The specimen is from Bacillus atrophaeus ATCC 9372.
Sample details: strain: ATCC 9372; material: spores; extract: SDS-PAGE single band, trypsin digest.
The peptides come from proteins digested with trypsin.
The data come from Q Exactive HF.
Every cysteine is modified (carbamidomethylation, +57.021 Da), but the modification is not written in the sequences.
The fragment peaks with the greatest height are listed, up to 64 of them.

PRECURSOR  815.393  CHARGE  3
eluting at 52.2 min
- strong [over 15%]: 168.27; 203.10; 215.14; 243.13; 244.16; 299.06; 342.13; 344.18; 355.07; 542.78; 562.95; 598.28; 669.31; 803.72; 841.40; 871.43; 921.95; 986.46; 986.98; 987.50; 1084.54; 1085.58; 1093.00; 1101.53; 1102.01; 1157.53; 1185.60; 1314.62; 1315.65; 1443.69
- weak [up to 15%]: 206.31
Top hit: IETEETLNAEETPEKQEASAPK
Probability correct: 0.90
Alternatives: none close
Mods: none; Chemical formula: C102H166N26O43; Monoisotopic mass: 2443.1602 Da; Matched intensity: 60%
Ion assignments:
- a2, 215.14
- b2, 243.13
- y20(2+), 1101.53
- y10, 1084.54
- y2, 244.16
- y17(2+), 921.95
- y16(2+), 871.43
- y11, 1185.60
- y13, 1443.69
- y20-17(2+), 1093.00
- y12, 1314.62
- y10(2+), 542.78
- y21-17(2+), 1157.53
- y9, 987.50
- b3, 344.18
- b17(2+), 986.46